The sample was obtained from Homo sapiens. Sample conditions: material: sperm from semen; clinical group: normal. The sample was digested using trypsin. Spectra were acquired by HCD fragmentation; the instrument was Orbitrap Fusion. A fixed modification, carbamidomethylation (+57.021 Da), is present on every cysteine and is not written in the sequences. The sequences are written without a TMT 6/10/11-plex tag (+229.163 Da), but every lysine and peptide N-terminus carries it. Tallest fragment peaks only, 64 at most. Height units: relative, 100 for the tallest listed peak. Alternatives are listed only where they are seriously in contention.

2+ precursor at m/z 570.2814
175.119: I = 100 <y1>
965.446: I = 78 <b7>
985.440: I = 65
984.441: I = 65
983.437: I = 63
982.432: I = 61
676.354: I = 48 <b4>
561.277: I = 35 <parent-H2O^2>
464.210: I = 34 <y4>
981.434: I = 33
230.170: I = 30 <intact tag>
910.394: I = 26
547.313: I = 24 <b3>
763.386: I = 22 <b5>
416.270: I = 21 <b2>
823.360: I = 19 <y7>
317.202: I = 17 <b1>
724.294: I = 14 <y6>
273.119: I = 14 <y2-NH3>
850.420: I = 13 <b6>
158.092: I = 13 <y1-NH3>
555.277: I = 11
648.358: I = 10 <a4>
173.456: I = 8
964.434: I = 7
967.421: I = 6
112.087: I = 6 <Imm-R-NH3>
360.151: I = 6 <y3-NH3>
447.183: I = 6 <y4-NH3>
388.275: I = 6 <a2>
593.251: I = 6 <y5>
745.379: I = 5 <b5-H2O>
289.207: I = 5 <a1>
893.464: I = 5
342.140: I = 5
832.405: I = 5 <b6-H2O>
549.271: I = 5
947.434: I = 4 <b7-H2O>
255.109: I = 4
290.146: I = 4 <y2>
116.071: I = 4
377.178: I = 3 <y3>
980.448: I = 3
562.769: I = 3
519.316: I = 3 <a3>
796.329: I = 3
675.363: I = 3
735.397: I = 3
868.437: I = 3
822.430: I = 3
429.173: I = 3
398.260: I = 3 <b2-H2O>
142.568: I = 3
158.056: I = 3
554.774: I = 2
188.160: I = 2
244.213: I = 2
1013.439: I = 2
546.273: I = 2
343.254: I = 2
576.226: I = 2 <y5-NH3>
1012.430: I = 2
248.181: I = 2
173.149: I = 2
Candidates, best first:
1) SVMESSDR, 99%
PTMs: only the fixed ones | Calculated monoisotopic mass: 1138.5491 Da | Intensity explained: 57% | Bond coverage: 7 of 7 | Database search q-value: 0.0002 | Residues the ladder does not order: none